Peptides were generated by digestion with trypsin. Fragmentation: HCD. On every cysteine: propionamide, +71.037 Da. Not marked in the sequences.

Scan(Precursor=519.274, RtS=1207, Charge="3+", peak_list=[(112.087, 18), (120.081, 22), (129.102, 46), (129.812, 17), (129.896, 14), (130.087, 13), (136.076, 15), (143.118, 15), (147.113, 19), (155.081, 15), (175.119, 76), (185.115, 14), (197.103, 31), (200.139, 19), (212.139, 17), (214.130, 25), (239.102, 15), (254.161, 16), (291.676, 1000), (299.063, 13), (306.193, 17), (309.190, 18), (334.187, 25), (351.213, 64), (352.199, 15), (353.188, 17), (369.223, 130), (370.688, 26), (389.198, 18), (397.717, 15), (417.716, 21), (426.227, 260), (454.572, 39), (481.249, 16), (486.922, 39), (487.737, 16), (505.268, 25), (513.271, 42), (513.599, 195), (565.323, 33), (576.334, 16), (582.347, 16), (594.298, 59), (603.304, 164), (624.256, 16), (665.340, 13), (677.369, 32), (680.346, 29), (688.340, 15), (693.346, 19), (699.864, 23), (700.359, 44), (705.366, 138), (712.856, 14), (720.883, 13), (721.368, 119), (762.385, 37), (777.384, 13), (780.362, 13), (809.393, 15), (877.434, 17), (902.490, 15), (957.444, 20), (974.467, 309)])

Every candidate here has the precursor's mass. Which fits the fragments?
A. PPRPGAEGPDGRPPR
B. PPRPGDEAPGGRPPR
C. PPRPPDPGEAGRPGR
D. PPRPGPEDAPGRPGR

The peptide is PPRPGAEGPDGRPPR (A). Matches among the b and y ions: 15 for A, 10 for B, 3 for C and 3 for D.

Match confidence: confident
Marked peaks:
112.087: immonium R-NH3
155.081: internal PG
175.119: y1
185.115: y3++
214.130: internal GR
254.161: y2-H2O
291.676: y5++
334.187: b3-NH3
351.213: b3
352.199: y3-NH3
353.188: b7++
369.223: y3
397.717: y7++
417.716: y8-NH3++
426.227: y8++
454.572: y13+++
486.922: y14+++
487.737: b10++
513.271: prec-H2O+++
513.599: prec-NH3+++
565.323: y5-NH3
582.347: y5
594.298: b12++
603.304: y12++
677.369: a7
680.346: y6-NH3
688.340: b7-NH3
705.366: b7
721.368: y14-NH3++
762.385: b8
957.444: b10-NH3
974.467: b10